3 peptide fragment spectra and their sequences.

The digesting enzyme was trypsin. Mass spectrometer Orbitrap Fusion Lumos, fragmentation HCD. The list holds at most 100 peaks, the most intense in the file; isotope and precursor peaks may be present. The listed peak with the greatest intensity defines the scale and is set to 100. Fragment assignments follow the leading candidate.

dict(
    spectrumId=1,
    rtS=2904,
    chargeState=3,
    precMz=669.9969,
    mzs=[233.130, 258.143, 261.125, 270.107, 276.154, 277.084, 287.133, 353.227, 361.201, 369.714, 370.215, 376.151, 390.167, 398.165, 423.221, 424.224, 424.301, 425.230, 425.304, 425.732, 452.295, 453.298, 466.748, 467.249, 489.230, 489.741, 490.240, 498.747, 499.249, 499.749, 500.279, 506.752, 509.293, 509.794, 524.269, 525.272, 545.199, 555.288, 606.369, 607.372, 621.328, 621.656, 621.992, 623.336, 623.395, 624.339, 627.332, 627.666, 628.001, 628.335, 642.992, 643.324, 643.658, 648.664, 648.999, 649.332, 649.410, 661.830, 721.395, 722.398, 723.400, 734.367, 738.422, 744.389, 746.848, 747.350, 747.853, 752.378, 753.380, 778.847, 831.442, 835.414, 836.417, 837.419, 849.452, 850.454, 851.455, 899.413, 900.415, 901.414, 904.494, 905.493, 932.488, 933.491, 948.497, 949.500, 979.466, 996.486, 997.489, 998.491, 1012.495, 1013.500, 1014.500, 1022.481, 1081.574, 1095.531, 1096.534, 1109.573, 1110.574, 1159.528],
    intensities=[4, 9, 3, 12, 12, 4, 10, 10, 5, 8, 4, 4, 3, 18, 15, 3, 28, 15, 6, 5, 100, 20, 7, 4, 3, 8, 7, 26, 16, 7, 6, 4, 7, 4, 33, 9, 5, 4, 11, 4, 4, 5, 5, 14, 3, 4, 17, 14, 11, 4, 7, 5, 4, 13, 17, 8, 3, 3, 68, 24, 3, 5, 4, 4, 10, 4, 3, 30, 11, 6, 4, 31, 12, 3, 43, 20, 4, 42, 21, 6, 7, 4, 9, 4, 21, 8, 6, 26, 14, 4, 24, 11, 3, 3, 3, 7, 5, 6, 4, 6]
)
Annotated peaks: y2 (276.154); y3 (423.221); y4 (524.269); y5 (623.336); y6 (752.378); y7 (899.413); y8 (1012.495); y8^2 (506.752); y9 (1159.528); y13^2 (778.847); b3 (353.227); b4 (452.295); b6 (606.369); b7 (721.395); b7^2 (361.201); b8 (849.452); b8^2 (425.230); b9 (996.486); b9^2 (498.747); b10 (1109.573); b10^2 (555.288); y2-H2O (258.143); y6-H2O (734.367); y7-CH4SO (835.414); y8-CH4SO (948.497); y9-CH4SO (1095.531); y13-CH4SO^2 (746.848); b8-H2O (831.442); b9-CH4SO (932.488); b9-NH3 (979.466); b9-H2O^2 (489.741); a4 (424.301); a10 (1081.574); precursor-CH4SO^3 (648.664); M(ox)I-CO internal (233.130); M(ox)I internal (261.125); PGD internal (270.107); M(ox)E internal (277.084); M(ox)EV internal (376.151); IM(ox)E internal (390.167); PGDQ internal (398.165); PGDQM(ox) internal (545.199); y3 isotope (424.224); a4 isotope (425.304); b8^2 isotope (425.732); b4 isotope (453.298); b9-H2O^2 isotope (490.240); b9^2 isotope (499.249); b9^2 2nd isotope (499.749); y4 isotope (525.272); b6 isotope (607.372); y5 isotope (624.339); precursor-CH4SO^3 isotope (648.999); precursor-CH4SO^3 2nd isotope (649.332); b7 isotope (722.398); b7 2nd isotope (723.400); y13-CH4SO^2 isotope (747.350); y13-CH4SO^2 2nd isotope (747.853); y6 isotope (753.380); y7-CH4SO isotope (836.417); y7-CH4SO 2nd isotope (837.419); b8 isotope (850.454); b8 2nd isotope (851.455); y7 isotope (900.415); y7 2nd isotope (901.414); b9-CH4SO isotope (933.491); y8-CH4SO isotope (949.500); b9 isotope (997.489); b9 2nd isotope (998.491); y8 isotope (1013.500); y8 2nd isotope (1014.500); y9-CH4SO isotope (1096.534); b10 isotope (1110.574)
Assignment: RPVVPGDQM(ox)IM(ox)EVTFEK - 99%
Elemental formula: C87H142N22O28S2
Monoisotopic mass: 2006.9805 Da
Measured neutral mass: 2006.969 Da

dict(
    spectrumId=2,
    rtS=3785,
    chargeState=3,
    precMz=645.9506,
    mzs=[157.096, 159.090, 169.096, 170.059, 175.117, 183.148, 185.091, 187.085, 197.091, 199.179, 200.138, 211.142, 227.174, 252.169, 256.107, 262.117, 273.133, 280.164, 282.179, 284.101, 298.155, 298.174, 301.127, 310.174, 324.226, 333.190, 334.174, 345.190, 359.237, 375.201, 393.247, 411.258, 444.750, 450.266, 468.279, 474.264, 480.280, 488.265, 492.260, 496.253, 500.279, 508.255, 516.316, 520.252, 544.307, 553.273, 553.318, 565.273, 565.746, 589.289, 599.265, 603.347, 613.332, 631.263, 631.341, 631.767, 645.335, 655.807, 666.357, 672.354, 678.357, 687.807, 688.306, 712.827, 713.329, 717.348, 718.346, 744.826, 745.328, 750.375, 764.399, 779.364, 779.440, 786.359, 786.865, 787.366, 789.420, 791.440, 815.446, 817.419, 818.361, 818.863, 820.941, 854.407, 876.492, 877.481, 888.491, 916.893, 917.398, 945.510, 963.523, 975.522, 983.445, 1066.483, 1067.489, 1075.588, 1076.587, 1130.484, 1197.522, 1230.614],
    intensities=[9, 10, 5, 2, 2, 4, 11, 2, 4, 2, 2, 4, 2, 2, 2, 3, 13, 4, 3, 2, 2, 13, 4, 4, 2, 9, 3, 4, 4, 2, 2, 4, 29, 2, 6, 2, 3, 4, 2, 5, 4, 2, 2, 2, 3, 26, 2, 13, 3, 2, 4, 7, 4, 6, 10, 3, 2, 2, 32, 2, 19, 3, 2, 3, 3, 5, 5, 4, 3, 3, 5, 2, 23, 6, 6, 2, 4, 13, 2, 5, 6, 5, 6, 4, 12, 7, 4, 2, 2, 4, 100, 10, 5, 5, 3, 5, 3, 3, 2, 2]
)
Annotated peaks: y1 (175.117); y3 (359.237); y4 (474.264); y5 (589.289); y6 (717.348); y7 (854.407); y8 (983.445); y9 (1130.484); y9^2 (565.746); y10^2 (631.263); y11^2 (687.807); y12^2 (744.826); y13^2 (818.361); b2 (301.127); y9-CH4SO (1066.483); y10-CH4SO (1197.522); y10-CH4SO^2 (599.265); y11-CH4SO^2 (655.807); y12-CH4SO^2 (712.827); y13-CH4SO^2 (786.359); b2-NH3 (284.101); a2 (273.133); Imm-W (159.090); y10^2 isotope (631.767); y11^2 isotope (688.306); y12-CH4SO^2 isotope (713.329); y12^2 isotope (745.328); y13-CH4SO^2 isotope (786.865); y13-CH4SO^2 2nd isotope (787.366); y13^2 isotope (818.863); y9-CH4SO isotope (1067.489)
Assignment: NWFNLMM(ox)EHQDDLAR - 90%
Elemental formula: C83H122N24O26S2
Monoisotopic mass: 1934.8404 Da
Measured neutral mass: 1934.830 Da

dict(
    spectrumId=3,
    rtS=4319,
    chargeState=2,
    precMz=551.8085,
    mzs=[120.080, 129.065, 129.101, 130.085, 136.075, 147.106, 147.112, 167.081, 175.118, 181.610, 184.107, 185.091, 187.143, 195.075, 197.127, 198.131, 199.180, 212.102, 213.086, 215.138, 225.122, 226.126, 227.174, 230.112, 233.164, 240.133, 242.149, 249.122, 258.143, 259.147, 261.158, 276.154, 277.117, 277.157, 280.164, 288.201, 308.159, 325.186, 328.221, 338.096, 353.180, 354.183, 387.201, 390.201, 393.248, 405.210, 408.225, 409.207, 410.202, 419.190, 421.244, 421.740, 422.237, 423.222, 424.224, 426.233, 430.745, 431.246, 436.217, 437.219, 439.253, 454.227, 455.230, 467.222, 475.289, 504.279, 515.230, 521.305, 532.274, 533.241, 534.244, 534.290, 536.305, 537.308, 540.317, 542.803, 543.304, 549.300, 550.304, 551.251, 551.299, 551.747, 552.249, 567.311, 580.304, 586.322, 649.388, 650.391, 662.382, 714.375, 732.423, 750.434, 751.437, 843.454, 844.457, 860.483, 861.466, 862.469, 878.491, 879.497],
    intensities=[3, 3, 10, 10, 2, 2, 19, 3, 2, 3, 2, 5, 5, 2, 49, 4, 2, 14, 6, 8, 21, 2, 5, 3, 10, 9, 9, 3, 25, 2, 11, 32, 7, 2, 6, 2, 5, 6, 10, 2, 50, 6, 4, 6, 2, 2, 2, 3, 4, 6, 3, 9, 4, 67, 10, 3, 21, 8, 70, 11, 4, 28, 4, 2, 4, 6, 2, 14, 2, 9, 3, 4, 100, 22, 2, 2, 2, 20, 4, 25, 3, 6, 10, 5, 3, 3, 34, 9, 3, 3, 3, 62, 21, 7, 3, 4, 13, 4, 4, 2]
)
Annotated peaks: y1 (147.112); y2 (276.154); y3 (423.222); y4 (536.305); y5 (649.388); y6 (750.434); y7 (878.491); b2 (225.122); b3 (353.180); b4 (454.227); b5 (567.311); y1-H2O (129.101); y1-NH3 (130.085); y2-H2O (258.143); y3-H2O (405.210); y6-H2O (732.423); y7-H2O (860.483); y7-NH3 (861.466); y7-H2O^2 (430.745); b4-H2O (436.217); b5-H2O (549.300); b6-H2O (662.382); a2 (197.127); a3 (325.186); a4 (426.233); precursor-H2O^2 (542.803); TI-CO internal (187.143); IL-CO internal (199.180); QT-H2O internal (212.102); TI internal (215.138); IL internal (227.174); QT internal (230.112); LF-CO internal (233.164); LQ internal (242.149); FE-CO internal (249.122); LF internal (261.158); FE internal (277.117); TIL internal (328.221); LFE internal (390.201); TILF internal (475.289); Imm-F (120.080); a2 isotope (198.131); b2 isotope (226.126); y2-H2O isotope (259.147); y2 isotope (277.157); b3 isotope (354.183); y3 isotope (424.224); y7-H2O^2 isotope (431.246); b4-H2O isotope (437.219); b4 isotope (455.230); y4 isotope (537.308); precursor-H2O^2 isotope (543.304); b5-H2O isotope (550.304); y5 isotope (650.391); y6 isotope (751.437); y7-NH3 isotope (862.469); y7 isotope (879.497)
Assignment: (pyro)-QLQTILFEK - 99%
Elemental formula: C52H83N11O15
Monoisotopic mass: 1101.6070 Da
Measured neutral mass: 1101.602 Da